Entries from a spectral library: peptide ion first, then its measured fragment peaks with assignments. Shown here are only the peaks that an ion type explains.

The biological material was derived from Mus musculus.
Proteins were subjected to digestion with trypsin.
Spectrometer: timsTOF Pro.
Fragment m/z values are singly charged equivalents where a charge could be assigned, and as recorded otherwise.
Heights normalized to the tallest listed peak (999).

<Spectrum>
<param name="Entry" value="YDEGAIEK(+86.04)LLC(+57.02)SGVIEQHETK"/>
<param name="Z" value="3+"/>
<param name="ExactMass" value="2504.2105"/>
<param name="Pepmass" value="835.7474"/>
<MZ>251.103 279.101 360.181 408.141 465.162 536.201 621.284 649.283 778.323 781.393 884.447 928.976 1114.070 1127.581 1400.685 1504.698 1513.762 1727.904 1970.032 2041.064 2210.105 2342.161 2505.222</MZ>
<int>24 29 13 39 16 69 26 48 29 16 67 82 123 17 78 13 28 45 216 45 52 69 999</int>
<ann>"a2" "b2" "y3-NH3" "b3" "b4" "b5" "a6" "b6" "b7" "y20(3+)" "y7" "y15(2+)" "y19(2+)" "y10" "y12" "b13-H2O" "y13" "y14" "y16" "y17" "y19-NH3" "y20" "precursor"</ann>
</Spectrum>
Confidence in the match: 90%

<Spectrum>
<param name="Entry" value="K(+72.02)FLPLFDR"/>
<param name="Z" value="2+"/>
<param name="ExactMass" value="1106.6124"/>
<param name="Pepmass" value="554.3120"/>
<MZ>320.198 324.181 348.191 380.719 433.282 437.210 443.270 461.274 550.296 630.322 647.348 743.412 760.435 907.501 1107.619</MZ>
<int>193 19 214 13 28 35 12 266 47 24 942 11 614 223 999</int>
<ann>"a2" "y5(2+)" "b2" "y6(2+)" "a3" "y3" "b3-H2O" "b3" "y4" "y5-NH3" "y5" "y6-NH3" "y6" "y7" "precursor"</ann>
</Spectrum>
Confidence in the match: 90%

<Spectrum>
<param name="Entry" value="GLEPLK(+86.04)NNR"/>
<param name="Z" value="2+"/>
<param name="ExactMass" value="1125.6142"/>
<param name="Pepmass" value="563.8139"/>
<MZ>272.158 300.157 365.715 397.208 403.205 469.752 478.764 617.332 724.422 730.420 827.473 956.518 1126.622</MZ>
<int>25 52 17 15 92 38 35 80 17 43 999 122 374</int>
<ann>"a3" "b3" "y5(2+)" "b4" "y3" "y7-H2O(2+)" "y7(2+)" "y4" "b6" "y5" "y6" "y7" "precursor"</ann>
</Spectrum>
Confidence in the match: 90%